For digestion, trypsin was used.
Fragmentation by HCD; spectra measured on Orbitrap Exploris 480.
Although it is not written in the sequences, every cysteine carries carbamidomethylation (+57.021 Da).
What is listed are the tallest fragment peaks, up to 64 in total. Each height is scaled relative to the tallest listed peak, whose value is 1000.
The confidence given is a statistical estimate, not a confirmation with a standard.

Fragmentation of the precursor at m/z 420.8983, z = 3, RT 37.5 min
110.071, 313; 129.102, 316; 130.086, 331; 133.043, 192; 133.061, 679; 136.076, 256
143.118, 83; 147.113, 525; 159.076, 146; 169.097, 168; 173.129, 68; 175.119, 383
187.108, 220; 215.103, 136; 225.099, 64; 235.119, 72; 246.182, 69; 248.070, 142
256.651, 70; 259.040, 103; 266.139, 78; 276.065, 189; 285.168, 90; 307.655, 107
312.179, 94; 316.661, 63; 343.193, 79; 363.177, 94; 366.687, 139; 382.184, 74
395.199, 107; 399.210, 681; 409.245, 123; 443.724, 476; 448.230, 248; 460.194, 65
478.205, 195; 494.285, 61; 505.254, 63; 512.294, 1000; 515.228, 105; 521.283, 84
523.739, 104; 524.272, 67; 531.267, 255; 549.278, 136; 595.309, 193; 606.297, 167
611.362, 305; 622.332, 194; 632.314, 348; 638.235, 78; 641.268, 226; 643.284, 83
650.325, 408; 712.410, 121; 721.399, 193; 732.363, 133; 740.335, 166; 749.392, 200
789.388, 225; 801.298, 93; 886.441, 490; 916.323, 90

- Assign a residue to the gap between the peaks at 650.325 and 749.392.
  The residue mass of valine (V) is 99.068, which matches the gap of 99.067.

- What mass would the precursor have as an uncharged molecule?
  Applying (m/z − 1.00728) × 3 yields 1259.673 Da.

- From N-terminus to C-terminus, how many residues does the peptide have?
  11 amino acid residues.

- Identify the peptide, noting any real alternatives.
  RAGYTTVISHR (0.99)

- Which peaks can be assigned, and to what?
  110.071 Imm-H
136.076 Imm-Y
175.119 y1
225.099 internal-SH
256.651 y4^2
266.139 b5-H2O^2
285.168 b3
312.179 y2
316.661 b6-H2O^2
366.687 b7-NH3^2
382.184 y3-NH3
399.210 y3
448.230 b4
494.285 y4-H2O
512.294 y4
521.283 a5
531.267 b5-H2O
549.278 b5
611.362 y5
622.332 a6
632.314 b6-H2O
650.325 b6
712.410 y6
721.399 a7
732.363 b7-NH3
749.392 b7

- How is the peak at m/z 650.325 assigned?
  m/z 650.325 represents b6, namely the first 6 residues (RAGYTT), charge 1+.

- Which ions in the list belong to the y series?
  y1, y2, y3, y4, y5 and y6.